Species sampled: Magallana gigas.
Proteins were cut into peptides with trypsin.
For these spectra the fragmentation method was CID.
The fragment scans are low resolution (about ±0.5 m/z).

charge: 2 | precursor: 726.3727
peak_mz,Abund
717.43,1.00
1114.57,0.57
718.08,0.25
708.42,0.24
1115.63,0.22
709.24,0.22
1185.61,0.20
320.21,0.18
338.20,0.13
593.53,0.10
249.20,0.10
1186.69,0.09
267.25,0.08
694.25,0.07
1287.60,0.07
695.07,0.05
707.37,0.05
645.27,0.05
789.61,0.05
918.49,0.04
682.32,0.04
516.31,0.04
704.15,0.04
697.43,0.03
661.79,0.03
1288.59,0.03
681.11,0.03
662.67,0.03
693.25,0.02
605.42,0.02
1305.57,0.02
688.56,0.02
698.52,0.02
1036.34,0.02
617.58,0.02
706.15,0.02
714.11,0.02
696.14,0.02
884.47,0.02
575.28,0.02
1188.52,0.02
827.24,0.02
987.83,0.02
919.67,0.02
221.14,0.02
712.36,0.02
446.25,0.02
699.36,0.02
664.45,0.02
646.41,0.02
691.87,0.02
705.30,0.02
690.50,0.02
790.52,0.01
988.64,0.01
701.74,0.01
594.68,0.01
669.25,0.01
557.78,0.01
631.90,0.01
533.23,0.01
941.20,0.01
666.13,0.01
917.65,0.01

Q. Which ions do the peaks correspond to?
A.
- prec-H2O 2+, 717.43
- y10, 1114.57
- y10 M+1, 1115.63
- y11, 1185.61
- b3-H2O, 320.21
- b3, 338.20
- y11 2+, 593.53
- b2-H2O, 249.20
- y11 M+1, 1186.69
- b2, 267.25
- b12-H2O, 1287.60
- b6-H2O, 645.27
- y7, 789.61
- y8, 918.49
- b5-H2O, 516.31
- y12 2+, 661.79
- b12-H2O M+1, 1288.59
- b12, 1305.57
- y6, 688.56
- y8 M+1, 919.67
- b6-H2O M+1, 646.41
- y7 M+1, 790.52

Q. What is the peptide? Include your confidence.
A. EHAPVETLEEAVK, 0.99

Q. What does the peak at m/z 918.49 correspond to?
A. For m/z 918.49, the assignment is y8: the last 8 residues (ETLEEAVK), charge 1+.

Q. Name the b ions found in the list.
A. b2, b3 and b12.